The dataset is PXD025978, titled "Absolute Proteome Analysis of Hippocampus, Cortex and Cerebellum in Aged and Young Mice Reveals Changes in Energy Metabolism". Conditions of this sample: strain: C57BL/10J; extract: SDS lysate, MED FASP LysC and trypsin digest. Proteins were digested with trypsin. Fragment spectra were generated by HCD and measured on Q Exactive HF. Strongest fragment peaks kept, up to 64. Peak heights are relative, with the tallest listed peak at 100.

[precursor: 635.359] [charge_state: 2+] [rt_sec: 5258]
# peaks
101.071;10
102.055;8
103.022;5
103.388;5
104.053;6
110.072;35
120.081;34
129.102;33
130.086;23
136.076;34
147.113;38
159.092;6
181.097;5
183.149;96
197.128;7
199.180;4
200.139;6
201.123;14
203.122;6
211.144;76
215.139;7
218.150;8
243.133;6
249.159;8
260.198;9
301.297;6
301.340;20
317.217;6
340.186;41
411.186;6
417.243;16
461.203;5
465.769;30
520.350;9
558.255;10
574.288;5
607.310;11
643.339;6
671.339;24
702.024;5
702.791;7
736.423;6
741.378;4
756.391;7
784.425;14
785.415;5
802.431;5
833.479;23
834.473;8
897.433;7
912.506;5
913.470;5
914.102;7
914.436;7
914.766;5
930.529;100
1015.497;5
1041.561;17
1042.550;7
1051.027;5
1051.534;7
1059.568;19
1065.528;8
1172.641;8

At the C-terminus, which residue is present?
Residue: lysine (K).

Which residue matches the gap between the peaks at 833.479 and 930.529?
Difference 97.050, in line with proline (P) (residue mass 97.053).

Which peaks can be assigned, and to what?
147.113 = y1, 260.198 = y2, 520.350 = y4, 736.423 = y6, 833.479 = y7, 417.243 = y7 2+, 930.529 = y8, 465.769 = y8 2+, 1059.568 = y9, 211.144 = b2, 340.186 = b3, 897.433 = b8, 129.102 = y1-H2O, 130.086 = y1-NH3, 1041.561 = y9-H2O, 1042.550 = y9-NH3, 183.149 = a2, 215.139 = internal LE-CO, 243.133 = internal LE, 411.186 = internal EPPS, 461.203 = internal PSEF, 558.255 = internal PPSEF, 574.288 = internal PSEFI, 671.339 = internal PPSEFI, 102.055 = imm(E), 120.081 = imm(F)

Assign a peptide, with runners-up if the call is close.
PLEPPSEFIIK 99%

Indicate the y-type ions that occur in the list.
y1, y2, y4, y6, y7, y8 and y9.

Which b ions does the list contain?
b2, b3 and b8.